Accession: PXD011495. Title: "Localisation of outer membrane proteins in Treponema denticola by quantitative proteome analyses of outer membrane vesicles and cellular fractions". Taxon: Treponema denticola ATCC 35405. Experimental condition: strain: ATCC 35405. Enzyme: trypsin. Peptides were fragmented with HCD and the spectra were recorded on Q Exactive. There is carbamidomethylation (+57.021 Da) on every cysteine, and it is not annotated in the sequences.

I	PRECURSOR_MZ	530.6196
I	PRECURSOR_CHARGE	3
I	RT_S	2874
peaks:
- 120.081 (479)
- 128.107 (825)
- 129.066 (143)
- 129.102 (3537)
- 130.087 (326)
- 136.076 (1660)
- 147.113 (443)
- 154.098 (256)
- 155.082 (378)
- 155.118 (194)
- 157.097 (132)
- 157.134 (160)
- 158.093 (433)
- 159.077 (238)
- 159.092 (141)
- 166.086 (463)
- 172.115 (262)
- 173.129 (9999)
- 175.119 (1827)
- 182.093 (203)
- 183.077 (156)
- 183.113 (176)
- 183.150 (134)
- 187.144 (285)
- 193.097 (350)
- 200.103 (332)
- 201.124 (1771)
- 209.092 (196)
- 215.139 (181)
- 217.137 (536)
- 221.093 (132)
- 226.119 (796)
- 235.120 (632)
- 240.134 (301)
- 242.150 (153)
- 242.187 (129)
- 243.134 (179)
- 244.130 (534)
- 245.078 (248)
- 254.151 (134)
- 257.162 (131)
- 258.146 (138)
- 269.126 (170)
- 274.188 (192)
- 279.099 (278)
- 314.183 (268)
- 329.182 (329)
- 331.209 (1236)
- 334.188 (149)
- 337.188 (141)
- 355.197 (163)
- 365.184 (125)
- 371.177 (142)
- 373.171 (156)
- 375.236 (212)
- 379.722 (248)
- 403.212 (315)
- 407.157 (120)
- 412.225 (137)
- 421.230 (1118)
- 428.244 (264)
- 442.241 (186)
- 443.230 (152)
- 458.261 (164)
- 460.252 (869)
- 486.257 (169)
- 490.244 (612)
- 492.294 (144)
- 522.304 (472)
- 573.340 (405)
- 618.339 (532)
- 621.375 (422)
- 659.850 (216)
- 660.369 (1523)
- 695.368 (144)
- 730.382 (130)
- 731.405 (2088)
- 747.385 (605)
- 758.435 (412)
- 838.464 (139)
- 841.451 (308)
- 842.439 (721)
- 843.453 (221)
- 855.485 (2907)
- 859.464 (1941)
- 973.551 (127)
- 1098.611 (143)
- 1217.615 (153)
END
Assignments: 120.081 -> imm F | 129.066 -> internal AG | 136.076 -> imm Y | 158.093 -> y(1)-NH3 | 173.129 -> a(2) | 175.119 -> y(1) | 183.113 -> b(2)-H2O | 193.097 -> internal GY-CO | 201.124 -> b(2) | 221.093 -> internal GY | 235.120 -> internal PH | 242.150 -> internal IAG | 244.130 -> internal DK | 254.151 -> b(3)-H2O | 257.162 -> y(2)-NH3 | 274.188 -> y(2) | 279.099 -> internal YD | 329.182 -> b(4) | 334.188 -> internal PHV | 375.236 -> y(3) | 379.722 -> y(6)++ | 407.157 -> internal AGYD | 428.244 -> y(7)++ | 492.294 -> y(8)++ | 522.304 -> y(4) | 621.375 -> y(5) | 659.850 -> y(11)++ | 695.368 -> y(12)++ | 758.435 -> y(6) | 838.464 -> y(7)-NH3 | 855.485 -> y(7) | 1098.611 -> y(9)
Likeliest peptide: SIAGYDKPHVFTVR
Match probability: 99%
Alternatives: none
Mods: none; Precursor error: +0.5 ppm; Bond coverage: 12 of 13; Protein match: Coenzyme A disulfide reductase, putative (TDE_0153, Q73RD6); Position in protein: 123-136; Observed mass: 1588.837 Da; Stretches of unproven order: S1-I2